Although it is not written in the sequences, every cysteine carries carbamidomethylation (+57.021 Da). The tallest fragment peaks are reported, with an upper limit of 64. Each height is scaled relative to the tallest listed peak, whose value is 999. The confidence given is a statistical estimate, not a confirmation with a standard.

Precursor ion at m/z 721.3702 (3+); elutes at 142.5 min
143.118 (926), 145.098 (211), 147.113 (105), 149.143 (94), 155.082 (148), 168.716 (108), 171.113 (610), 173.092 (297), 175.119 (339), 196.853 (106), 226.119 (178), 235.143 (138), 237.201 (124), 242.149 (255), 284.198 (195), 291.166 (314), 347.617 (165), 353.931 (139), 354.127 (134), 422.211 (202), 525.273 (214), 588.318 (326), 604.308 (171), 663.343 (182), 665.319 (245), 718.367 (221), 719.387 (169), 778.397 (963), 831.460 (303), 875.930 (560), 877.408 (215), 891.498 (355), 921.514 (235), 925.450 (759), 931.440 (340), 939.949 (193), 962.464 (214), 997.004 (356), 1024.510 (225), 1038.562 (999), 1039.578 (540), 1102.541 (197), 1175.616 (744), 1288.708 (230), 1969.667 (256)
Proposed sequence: AVIQSDEMLHFIIEVFDR (prob. 99%)
Modified residues: none; Elemental formula: C98H152N24O29S; Error: +0.5 ppm; Matched intensity: 52%; Taxon: Bdellovibrio bacteriovorus; Order not shown by the fragments: A1-V2, S5-M8, E14-D17
Annotation: 143.118 a_2; 171.113 b_2; 175.119 y_1; 242.149 int. IQ; 284.198 b_3; 588.318 y_9++; 665.319 y_5; 778.397 y_6; 875.930 y_14++; 891.498 y_7; 931.440 y_15-NH3++; 939.949 y_15++; 1038.562 y_8; 1175.616 y_9; 1288.708 y_10

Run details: Proteins were proteolysed with trypsin. The fragments were produced by HCD.